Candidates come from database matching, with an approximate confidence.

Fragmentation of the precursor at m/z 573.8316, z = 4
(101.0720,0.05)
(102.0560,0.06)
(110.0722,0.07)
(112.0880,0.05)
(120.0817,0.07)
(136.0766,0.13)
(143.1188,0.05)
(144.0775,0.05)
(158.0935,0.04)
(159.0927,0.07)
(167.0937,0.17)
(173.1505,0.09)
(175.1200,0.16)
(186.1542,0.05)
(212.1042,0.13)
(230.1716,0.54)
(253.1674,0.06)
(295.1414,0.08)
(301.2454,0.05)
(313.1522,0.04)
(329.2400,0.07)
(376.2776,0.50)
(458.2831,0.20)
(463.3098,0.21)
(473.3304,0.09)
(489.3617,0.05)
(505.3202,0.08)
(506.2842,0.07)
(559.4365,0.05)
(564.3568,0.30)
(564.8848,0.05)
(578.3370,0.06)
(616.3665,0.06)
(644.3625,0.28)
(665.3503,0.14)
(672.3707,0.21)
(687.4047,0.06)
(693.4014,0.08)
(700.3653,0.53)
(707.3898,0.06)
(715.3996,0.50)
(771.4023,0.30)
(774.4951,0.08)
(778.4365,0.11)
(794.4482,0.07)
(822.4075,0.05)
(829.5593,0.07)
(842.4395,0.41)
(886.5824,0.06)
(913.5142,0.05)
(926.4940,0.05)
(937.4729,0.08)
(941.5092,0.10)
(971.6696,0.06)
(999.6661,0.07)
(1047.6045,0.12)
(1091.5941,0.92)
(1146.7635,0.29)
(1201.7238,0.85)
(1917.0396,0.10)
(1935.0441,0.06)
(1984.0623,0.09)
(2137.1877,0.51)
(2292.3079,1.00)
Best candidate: (+229.16)-K(+229.16)IEGISDIRDESDK(+229.16)
Confidence in the match: 98%
Mods: a TMT 6/10/11-plex tag on the N-terminus, a TMT 6/10/11-plex tag on K1 and a TMT 6/10/11-plex tag on K14; Molecular formula: C90[13C]12H173N22[15N]3O33; Theoretical neutral mass: 2291.2941 Da; Precursor mass error: +1.4 ppm; Intensity explained: 40%; Bonds covered: 7 of 13; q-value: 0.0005; Protein match: DNA gyrase subunit A (gyrA, Q0KDI5); Residues: 285-298; Stretches of unproven order: K1-E3, S6-D7, I8-R9, D10-E11, S12-D13
Ions assigned:
  376.2776 y1 +K(+229.16)
  578.3370 y3 +SD
  822.4075 y5 +DE
  1091.5941 y7 +IR
  829.5593 b3 +(+229.16)-K(+229.16)IE
  886.5824 b4 +G
  999.6661 b5 +I
  1201.7238 b7 +SD
  1917.0396 b13
  559.4365 a1
  971.6696 a5
  2292.3079 p
  102.0560 immonium E
  112.0880 immonium R-NH3
  230.1716 whole tag

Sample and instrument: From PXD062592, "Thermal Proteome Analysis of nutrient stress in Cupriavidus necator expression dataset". The sample comes from Cupriavidus necator H16. The sample: strain: H16; material: cells. Digestion was done with trypsin. Instrument: Q Exactive. Fragment peaks have been charge-reduced to 1+ wherever their charge could be determined.